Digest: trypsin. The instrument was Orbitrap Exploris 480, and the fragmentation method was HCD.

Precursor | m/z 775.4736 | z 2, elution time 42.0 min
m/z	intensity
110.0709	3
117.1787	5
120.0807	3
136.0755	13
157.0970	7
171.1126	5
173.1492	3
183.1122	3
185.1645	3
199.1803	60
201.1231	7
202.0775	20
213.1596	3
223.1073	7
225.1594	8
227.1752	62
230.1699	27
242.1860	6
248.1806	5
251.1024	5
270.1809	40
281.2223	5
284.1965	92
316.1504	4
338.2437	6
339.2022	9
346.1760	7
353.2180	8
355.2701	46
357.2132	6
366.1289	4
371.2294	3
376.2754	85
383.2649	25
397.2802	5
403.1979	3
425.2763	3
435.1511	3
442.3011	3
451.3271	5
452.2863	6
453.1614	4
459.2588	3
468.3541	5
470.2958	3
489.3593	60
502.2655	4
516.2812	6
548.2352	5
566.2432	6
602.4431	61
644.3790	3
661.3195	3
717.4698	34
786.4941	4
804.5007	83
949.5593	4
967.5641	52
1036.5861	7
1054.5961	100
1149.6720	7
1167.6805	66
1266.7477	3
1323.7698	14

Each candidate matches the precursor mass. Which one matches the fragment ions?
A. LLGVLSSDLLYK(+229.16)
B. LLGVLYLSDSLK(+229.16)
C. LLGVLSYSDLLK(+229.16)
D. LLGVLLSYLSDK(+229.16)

C, i.e. LLGVLSYSDLLK(+229.16).

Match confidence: near certain, 99%
Assignments: y1 +K(+229.16) = 376.2754, y2 +L = 489.3593, y3 +L = 602.4431, y4 +D = 717.4698, y5 +S = 804.5007, y6 +Y = 967.5641, y7 +S = 1054.5961, y8 +L = 1167.6805, y9 +V = 1266.7477, y10 +G = 1323.7698, b2 +LL = 227.1752, b3 +G = 284.1965, b4 +V = 383.2649, y5-H2O = 786.4941, y6-H2O = 949.5593, y7-H2O = 1036.5861, y8-H2O = 1149.6720, a2 = 199.1803, a4 = 355.2701, internal-GV = 157.0970, internal-LG = 171.1126, internal-LS-H2O = 183.1122, internal-VL-CO = 185.1645, internal-LS = 201.1231, internal-VL = 213.1596, internal-SY-CO = 223.1073, internal-SY = 251.1024, internal-LGV = 270.1809, internal-SDL = 316.1504, internal-GVLS = 357.2132, internal-YSD = 366.1289, internal-SYSD = 453.1614, immonium Y = 136.0755, tag ion = 230.1699